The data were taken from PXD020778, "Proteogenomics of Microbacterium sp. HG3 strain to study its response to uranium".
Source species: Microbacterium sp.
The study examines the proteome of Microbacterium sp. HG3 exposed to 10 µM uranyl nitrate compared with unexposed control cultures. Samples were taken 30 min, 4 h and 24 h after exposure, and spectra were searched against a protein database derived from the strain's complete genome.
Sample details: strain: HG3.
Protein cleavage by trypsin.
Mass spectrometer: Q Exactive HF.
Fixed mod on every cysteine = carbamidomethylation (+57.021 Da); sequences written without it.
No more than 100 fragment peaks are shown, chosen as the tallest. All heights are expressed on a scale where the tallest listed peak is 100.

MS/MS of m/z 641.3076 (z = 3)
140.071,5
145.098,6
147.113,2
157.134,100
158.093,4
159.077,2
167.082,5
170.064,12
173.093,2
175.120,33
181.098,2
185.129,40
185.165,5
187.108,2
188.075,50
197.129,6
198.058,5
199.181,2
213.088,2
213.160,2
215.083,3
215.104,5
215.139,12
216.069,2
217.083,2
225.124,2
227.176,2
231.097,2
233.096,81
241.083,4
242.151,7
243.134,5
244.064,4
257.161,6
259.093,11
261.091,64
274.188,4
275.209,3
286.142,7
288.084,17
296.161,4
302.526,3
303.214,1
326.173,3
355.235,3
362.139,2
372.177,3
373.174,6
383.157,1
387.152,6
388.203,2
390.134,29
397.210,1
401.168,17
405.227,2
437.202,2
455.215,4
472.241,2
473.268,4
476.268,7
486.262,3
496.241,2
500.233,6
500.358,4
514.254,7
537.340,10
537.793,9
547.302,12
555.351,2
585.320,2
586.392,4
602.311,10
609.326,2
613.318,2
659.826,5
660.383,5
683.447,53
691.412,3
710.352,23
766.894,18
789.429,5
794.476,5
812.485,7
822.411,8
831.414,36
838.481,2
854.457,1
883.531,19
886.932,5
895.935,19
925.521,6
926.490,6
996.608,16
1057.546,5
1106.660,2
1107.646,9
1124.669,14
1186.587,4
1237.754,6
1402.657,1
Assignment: MEELTDEERELAAMVR
Match probability: 0.99
Also possible: none in contention
PTMs: none; Molecular formula: C78H132N22O30S2; Precursor neutral mass: 1920.901 Da
Annotated peaks:
  175.120 y1
  274.188 y2
  405.227 y3
  476.268 y4
  547.302 y5
  660.383 y6
  789.429 y7
  473.268 y8 2+
  537.793 y9 2+
  602.311 y10 2+
  659.826 y11 2+
  710.352 y12 2+
  766.894 y13 2+
  831.414 y14 2+
  895.935 y15 2+
  261.091 b2
  390.134 b3
  158.093 y1-NH3
  257.161 y2-NH3
  388.203 y3-NH3
  1057.546 y9-NH3
  1186.587 y10-NH3
  1402.657 y12-NH3
  822.411 y14-H2O 2+
  886.932 y15-H2O 2+
  233.096 a2
  362.139 a3
  197.129 int(LT-H2O)
  215.139 int(LT)
  217.083 int(TD)
  225.124 int(EL-H2O)
  231.097 int(EE-CO)
  241.083 int(EE-H2O)
  243.134 int(EL)
  259.093 int(EE)
  372.177 int(EEL)
Likely also present: AIVDGDLIQLAEPPTLKK, 3+, precursor 641.04. Ions: y1 147.113, b2 185.129, y2 275.209, y5 586.392, y6 683.447, y7 812.485, y8 883.531, y9 996.608, y10 1124.669, y11 1237.754